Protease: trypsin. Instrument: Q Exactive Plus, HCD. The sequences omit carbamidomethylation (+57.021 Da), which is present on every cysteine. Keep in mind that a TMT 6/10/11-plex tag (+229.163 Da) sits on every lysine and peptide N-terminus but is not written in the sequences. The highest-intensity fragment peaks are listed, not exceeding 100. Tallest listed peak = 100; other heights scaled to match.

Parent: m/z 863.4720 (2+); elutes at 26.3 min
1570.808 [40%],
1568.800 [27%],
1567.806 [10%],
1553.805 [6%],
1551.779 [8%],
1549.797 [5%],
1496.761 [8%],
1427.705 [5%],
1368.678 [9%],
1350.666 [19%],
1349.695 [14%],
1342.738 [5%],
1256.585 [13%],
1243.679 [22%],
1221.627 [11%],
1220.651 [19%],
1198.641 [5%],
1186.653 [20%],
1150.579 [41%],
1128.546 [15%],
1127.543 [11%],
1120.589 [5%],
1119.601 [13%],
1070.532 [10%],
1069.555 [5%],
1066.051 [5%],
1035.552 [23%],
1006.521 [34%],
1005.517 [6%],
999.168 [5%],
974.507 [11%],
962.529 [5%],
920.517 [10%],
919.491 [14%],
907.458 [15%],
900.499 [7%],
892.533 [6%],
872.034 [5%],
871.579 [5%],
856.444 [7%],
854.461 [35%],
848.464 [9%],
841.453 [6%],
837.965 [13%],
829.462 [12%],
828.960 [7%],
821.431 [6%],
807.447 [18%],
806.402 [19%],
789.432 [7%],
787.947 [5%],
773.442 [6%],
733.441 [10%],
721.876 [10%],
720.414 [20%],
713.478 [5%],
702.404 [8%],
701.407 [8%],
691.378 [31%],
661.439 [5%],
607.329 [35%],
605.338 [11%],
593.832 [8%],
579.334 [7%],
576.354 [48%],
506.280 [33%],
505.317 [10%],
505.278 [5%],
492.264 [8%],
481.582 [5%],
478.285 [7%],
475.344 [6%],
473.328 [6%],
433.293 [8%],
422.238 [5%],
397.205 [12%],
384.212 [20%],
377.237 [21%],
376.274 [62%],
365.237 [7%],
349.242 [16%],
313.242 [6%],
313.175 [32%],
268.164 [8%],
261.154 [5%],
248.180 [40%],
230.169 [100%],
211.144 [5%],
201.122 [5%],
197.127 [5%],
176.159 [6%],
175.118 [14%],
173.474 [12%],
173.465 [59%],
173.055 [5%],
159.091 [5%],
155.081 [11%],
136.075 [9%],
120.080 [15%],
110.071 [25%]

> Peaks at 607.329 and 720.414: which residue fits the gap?
It works out to 113.085, which fits leucine or isoleucine (L/I) (residue mass 113.084).

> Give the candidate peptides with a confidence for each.
FETLSLDDAEK (prob. 0.90)

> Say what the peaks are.
376.274 y1 | 505.317 y2 | 576.354 y3 | 691.378 y4 | 806.402 y5 | 919.491 y6 | 1006.521 y7 | 1119.601 y8 | 1220.651 y9 | 1349.695 y10 | 377.237 b1 | 506.280 b2 | 607.329 b3 | 720.414 b4 | 807.447 b5 | 920.517 b6 | 1035.552 b7 | 1150.579 b8 | 1221.627 b9 | 1350.666 b10 | 702.404 b4-H2O | 789.432 b5-H2O | 349.242 a1 | 478.285 a2 | 579.334 a3 | 892.533 a6 | 854.461 precursor-H2O²⁺ | 201.122 int(LS) | 120.080 imm F | 230.169 cleaved tag

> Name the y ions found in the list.
y1, y2, y3, y4, y5, y6, y7, y8, y9 and y10.

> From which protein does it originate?
Transcription initiation factor IIF subunit alpha-like protein (CTHT_0029340, G0S846, Chaetomium thermophilum), residues 302 to 312.

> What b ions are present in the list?
b1, b2, b3, b4, b5, b6, b7, b8, b9 and b10.